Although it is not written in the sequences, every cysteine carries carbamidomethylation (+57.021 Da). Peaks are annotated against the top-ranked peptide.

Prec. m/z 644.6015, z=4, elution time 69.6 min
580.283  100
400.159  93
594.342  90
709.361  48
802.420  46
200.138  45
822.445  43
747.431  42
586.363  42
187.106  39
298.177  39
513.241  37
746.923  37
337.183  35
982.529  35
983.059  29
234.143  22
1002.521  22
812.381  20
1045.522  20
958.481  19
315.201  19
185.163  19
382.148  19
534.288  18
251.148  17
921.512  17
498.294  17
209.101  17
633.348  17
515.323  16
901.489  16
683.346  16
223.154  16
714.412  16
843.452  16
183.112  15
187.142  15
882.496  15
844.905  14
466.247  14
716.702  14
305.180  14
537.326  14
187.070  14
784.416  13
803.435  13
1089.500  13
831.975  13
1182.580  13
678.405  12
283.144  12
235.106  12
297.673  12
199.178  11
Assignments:
234.14: y2 +SK
305.18: y3 +A
534.29: y5 +QT
633.35: y6 +V
678.41: y13^2
746.92: y14^2 +H
498.29: y14^3
831.98: y16^2 +GI
882.50: y17^2 +T
982.53: y19^2 +AE
400.16: b3 +DFH
513.24: b4 +I
683.35: b6 +VA
812.38: b7 +E
382.15: b3-18
235.11: a2
747.43: y14^2 iso1
Sequences that fit:
#1 DFHIVAETGIHARPATLLVQTASK (90%)
Modifications: none | Elemental formula: C115H187N33O34 | Calculated monoisotopic mass: 2574.3918 Da | Precursor mass error: -5.8 ppm | Share of listed intensity explained: 31% | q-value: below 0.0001 | Taxon: Streptococcus mutans | Neutral mass: 2574.377 Da

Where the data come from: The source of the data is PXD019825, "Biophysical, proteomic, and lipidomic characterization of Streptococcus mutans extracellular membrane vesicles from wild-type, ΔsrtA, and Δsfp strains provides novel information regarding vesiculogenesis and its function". Species sampled: Streptococcus mutans serotype C. Recorded for this sample: material: cytoplasmic membrane; medium: Terleckyj defined medium; genotype: srtA deletion. Proteins were subjected to digestion with trypsin. The instrument was Q Exactive HF.